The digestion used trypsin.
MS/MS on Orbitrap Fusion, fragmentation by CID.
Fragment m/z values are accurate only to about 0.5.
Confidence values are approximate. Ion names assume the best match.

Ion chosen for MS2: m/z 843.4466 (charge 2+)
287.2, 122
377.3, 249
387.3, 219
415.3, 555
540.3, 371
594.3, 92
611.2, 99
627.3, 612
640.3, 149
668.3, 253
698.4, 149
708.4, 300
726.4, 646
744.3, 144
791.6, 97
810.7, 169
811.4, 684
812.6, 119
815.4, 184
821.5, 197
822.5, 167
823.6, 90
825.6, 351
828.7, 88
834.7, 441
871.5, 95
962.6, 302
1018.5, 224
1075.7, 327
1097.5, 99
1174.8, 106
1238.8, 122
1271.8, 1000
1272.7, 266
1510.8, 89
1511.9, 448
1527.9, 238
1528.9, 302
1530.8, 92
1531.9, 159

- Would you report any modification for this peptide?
  Yes - a TMT 6/10/11-plex tag on the N-terminus.

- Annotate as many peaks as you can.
  611.2 y5+, 871.5 y7+, 1018.5 y8+, 1174.8 y10+, 1271.8 y11+, 287.2 b1+, 415.3 b2+, 668.3 b5+, 815.4 b6+, 962.6 b7+, 1075.7 b8+, 1238.8 b9+, 1511.9 b12+, 594.3 y5-NH3+, 387.3 a2+, 834.7 p-H2O++, 1272.7 y11+ 13C

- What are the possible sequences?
  [TMT6plex]-GQPGVFFIYGTDR (99%)